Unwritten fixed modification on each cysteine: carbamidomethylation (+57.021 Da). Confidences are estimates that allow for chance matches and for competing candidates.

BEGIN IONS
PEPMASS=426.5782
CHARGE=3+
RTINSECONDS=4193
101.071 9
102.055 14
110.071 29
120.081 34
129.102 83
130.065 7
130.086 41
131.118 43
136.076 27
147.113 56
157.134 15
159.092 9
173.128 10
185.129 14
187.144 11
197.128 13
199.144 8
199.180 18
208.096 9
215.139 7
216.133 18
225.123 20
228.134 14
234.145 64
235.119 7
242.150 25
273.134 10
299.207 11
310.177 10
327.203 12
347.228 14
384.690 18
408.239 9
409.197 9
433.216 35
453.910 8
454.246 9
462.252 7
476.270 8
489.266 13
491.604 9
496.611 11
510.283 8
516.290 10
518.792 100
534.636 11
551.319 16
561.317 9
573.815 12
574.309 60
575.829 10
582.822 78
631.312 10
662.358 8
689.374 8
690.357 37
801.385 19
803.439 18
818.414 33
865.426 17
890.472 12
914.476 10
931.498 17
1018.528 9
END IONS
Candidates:
* LQLRYQEISK	99%
Chemical formula: C57H96N16O17
Theoretical neutral mass: 1276.7139 Da
Precursor mass error: -0.9 ppm
Bonds covered: 7 of 9
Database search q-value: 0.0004
From protein: NADH dehydrogenase [ubiquinone] 1 alpha subcomplex subunit 7 (NDUFA7, O95182)
Species: Homo sapiens
Identified fragments: imm(Q) (101.071) | imm(E) (102.055) | y_1-H2O (129.102) | y_1-NH3 (130.086) | imm(Y) (136.076) | y_1 (147.113) | y_2-H2O (216.133) | b_2-NH3 (225.123) | y_2 (234.145) | b_2 (242.150) | y_3 (347.228) | y_7++ (462.252) | y_4 (476.270) | y_8-NH3++ (510.283) | y_8++ (518.792) | int. QLRY (561.317) | y_9-H2O++ (573.815) | y_9-NH3++ (574.309) | y_9++ (582.822) | b_7-NH3 (914.476) | b_7 (931.498)

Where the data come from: The sample is from Homo sapiens. Experimental condition: material: brain; extract: sarkosyl-insoluble fraction; method: label-free LC-MS/MS, Q Exactive Plus. Digest: trypsin. Tandem mass spectra were obtained by HCD.